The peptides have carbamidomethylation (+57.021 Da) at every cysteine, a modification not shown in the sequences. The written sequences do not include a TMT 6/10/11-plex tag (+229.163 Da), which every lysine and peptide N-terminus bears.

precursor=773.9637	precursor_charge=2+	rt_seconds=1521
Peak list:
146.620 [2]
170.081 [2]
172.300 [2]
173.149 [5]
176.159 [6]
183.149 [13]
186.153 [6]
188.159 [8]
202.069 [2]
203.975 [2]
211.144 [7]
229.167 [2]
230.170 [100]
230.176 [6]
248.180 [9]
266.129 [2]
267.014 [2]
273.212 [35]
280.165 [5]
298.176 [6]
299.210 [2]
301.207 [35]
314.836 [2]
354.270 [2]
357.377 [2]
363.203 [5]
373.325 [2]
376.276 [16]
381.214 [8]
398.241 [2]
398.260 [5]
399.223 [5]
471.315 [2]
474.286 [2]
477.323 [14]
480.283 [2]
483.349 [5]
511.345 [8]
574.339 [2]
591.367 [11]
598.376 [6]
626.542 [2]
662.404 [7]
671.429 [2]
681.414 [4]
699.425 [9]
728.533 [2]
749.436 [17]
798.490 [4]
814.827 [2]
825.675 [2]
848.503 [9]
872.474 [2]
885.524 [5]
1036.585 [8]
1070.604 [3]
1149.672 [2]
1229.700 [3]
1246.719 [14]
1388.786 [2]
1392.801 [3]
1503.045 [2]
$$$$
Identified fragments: y1 +K (376.28); y2 +T (477.32); y3 +N (591.37); y4 +A (662.40); y5 +S (749.44); y6 +V (848.50); y8 +ST (1036.59); y9 +L (1149.67); y10 +P (1246.72); b1 +A (301.21); b2 +P (398.26); b3 +L (511.35); b4 +S (598.38); b5 +T (699.43); b6 +V (798.49); b7 +S (885.52); b9 +AN (1070.60); y3-NH3 (574.34); y10-NH3 (1229.70); b5-H2O (681.41); a1 (273.21); a3 (483.35); a5 (671.43); internal-PL-CO (183.15); internal-PL (211.14); internal-PLS-H2O (280.17); internal-PLS (298.18); internal-PLST (399.22); cleaved tag (230.17)
Proposed sequence: APLSTVSANTK - 0.99
PTMs: only the fixed ones
Formula: C62[13C]8H121N15[15N]2O21
Monoisotopic mass: 1545.9132 Da
Share of listed intensity explained: 77%
Cleavages seen: 10 of 10
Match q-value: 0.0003
Order taken from the database: none

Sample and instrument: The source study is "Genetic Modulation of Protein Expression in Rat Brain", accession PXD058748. Species of origin: Rattus norvegicus. Sample details: material: whole brain. Proteins were proteolysed with trypsin. MS2 spectra: HCD, acquired on Orbitrap Fusion.